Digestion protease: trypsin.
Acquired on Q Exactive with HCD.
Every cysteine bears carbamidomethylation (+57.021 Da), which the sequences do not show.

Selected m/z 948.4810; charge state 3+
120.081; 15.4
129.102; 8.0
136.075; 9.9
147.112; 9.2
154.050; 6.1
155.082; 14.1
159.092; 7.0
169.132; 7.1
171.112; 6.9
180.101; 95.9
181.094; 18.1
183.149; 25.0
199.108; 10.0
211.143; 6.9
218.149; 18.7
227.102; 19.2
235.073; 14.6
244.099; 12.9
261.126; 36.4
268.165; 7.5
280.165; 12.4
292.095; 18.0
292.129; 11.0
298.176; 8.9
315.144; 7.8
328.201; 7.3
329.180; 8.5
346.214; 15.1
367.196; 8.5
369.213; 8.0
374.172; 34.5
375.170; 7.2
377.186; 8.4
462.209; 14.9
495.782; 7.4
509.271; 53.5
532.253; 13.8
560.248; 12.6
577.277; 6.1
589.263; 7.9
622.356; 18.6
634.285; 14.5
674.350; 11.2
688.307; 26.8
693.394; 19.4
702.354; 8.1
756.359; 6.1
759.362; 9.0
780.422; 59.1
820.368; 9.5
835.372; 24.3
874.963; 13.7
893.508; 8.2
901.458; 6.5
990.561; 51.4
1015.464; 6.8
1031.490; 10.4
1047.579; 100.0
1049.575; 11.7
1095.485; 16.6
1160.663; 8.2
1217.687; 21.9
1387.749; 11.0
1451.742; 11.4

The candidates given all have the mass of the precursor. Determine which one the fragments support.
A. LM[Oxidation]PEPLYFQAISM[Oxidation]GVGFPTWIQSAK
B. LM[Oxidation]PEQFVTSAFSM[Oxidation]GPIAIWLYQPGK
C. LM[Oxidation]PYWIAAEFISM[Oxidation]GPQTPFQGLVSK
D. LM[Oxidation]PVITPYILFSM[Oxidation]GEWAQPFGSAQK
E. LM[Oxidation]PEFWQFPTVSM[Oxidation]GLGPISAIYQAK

E
The b and y ions that match come to 3 for A, 2 for B, 2 for C, 3 for D and 18 for E.

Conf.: 99%
Fragment matches:
120.081 imm(F)
129.102 y1-H2O
136.075 imm(Y)
147.112 y1
155.082 GP internal
159.092 imm(W)
171.112 GL internal
183.149 PI-CO internal
199.108 PT internal
211.143 PI internal
218.149 y2
227.102 PE internal
235.073 SM[Oxidation] internal
261.126 b2
268.165 LGP internal
280.165 PTV-H2O internal
292.095 SM[Oxidation]G internal
292.129 YQ internal
298.176 PTV internal
315.144 WQ internal
329.180 y3-NH3
369.213 PISA internal
374.172 PEF internal
375.170 M[Oxidation]GLG internal
462.209 FWQ internal
495.782 y9++
509.271 y4
560.248 PEFW internal
589.263 PTVSM[Oxidation]G internal
622.356 y5
634.285 b5
674.350 y13-NH3++
688.307 PEFWQ internal
693.394 y6
780.422 y7
820.368 b6
835.372 PEFWQF internal
874.963 y17++
893.508 y8
990.561 y9
1031.490 b8-CH4SO
1047.579 y10
1095.485 b8
1160.663 y11
1217.687 y12
1387.749 y14-CH4SO
1451.742 y14